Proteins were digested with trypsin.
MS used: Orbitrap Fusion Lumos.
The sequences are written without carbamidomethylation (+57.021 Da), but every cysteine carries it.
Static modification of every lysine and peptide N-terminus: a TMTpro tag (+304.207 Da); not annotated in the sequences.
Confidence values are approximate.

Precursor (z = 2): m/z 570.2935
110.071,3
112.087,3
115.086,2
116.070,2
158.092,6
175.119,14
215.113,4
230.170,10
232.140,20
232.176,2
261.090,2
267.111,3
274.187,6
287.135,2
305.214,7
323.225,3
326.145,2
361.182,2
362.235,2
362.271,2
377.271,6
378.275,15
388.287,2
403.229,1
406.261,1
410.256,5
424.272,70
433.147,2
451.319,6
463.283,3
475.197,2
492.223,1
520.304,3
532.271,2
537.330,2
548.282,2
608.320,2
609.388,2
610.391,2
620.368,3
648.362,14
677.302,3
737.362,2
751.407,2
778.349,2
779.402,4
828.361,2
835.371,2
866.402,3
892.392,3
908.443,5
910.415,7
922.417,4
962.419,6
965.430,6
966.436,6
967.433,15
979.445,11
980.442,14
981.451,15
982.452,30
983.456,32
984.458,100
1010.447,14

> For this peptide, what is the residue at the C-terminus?
Arginine (R)

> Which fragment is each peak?
112.087  imm R-NH3
158.092  y1-NH3
175.119  y1
215.113  y2-NH3
232.140  y2
305.214  cleaved tag
361.182  y3
362.235  b1
463.283  b2
475.197  y4-NH3
492.223  y4
520.304  b3
620.368  a4
648.362  b4
677.302  y6
751.407  a5
778.349  y7
779.402  b5
908.443  b6

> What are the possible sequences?
GTGQMEGR
Assignment confidence: secure

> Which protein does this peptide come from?
Ras GTPase-activating protein-binding protein 2 (G3bp2, P97379), residues 469 to 476.

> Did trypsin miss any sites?
The peptide contains none.